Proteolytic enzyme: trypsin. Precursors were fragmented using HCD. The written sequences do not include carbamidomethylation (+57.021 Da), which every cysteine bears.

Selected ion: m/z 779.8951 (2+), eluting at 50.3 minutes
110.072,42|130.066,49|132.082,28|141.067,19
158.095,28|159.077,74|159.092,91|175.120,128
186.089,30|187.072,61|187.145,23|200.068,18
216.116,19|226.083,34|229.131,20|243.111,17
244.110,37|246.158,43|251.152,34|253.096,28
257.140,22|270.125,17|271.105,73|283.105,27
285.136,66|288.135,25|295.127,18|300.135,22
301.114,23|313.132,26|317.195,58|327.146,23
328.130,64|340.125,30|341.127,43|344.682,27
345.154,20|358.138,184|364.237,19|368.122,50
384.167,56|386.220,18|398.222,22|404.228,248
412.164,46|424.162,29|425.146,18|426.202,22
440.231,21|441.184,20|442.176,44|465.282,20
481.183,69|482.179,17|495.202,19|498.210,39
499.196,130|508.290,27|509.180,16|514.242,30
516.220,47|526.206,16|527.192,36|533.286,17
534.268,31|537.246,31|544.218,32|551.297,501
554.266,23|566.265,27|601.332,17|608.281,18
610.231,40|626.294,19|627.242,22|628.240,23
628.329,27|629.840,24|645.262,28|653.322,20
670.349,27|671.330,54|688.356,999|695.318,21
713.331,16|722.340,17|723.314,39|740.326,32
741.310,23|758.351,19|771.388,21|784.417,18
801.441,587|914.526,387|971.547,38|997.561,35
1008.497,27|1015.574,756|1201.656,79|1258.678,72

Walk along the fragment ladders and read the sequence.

From precursor m/z 779.8951 and charge 2+, the neutral mass comes to 1557.776 Da.

y ladder as read from the C-terminus, with water plus a proton (19.018) as the base:
y1 175.120: +156.102 = R
y2 246.158: +71.038 = A
y3 317.195: +71.037 = A
y4 404.228: +87.033 = S
y5 551.297: +147.069 = F
y6 688.356: +137.059 = H
y7 801.441: +113.085 = L/I
y8 914.526: +113.085 = L/I
y9 1015.574: +101.048 = T
y10 1201.656: +186.082 = W
y11 1258.678: +57.022 = G
Between the last y ion and the whole peptide (MH+): 300.10 = a gap, perhaps H + Y, or N + W

b series from the N-terminal end, starting value H+ (1.007):
b? 187.072: +186.065 = a gap, perhaps W, or A + D, or E + G
b? 301.114: +114.042 = N
b? 358.138: +57.024 = G
b? 544.218: +186.080 = W
b? 645.262: +101.044 = T
b? 758.351: +113.089 = L/I
b? 1008.497: +250.146 = a gap, perhaps H + L/I

What the steps support is [gap 186.065]NGWTLLHFSAAR; they leave the rest open. Mass does not tell L from I, so L stands for either.

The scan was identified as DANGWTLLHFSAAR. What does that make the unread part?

- DA: calculated 186.064, observed 186.065
The peptide's calculated mass is 1557.769 Da.

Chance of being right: 99%
Peaks accounted for:
175.120 y1
246.158 y2
317.195 y3
404.228 y4
551.297 y5
688.356 y6
801.441 y7
914.526 y8
1015.574 y9
508.290 y9^2+
1201.656 y10
601.332 y10^2+
1258.678 y11
629.840 y11^2+
187.072 b2
301.114 b3
358.138 b4
544.218 b5
645.262 b6
758.351 b7
1008.497 b9
158.095 y1-NH3
229.131 y2-NH3
386.220 y4-H2O
533.286 y5-H2O
534.268 y5-NH3
670.349 y6-H2O
671.330 y6-NH3
784.417 y7-NH3
997.561 y9-H2O
283.105 b3-H2O
340.125 b4-H2O
526.206 b5-H2O
527.192 b5-NH3
628.240 b6-NH3
159.077 a2
516.220 a5
771.388 p-NH3^2+
186.089 AN internal
216.116 GW-CO internal
243.111 ANG internal
244.110 GW internal
251.152 LH internal
257.140 HF-CO internal
270.125 WT-H2O internal
285.136 HF internal
288.135 WT internal
364.237 LLH internal
398.222 LHF internal
465.282 TLLH internal
110.072 H immonium
159.092 W immonium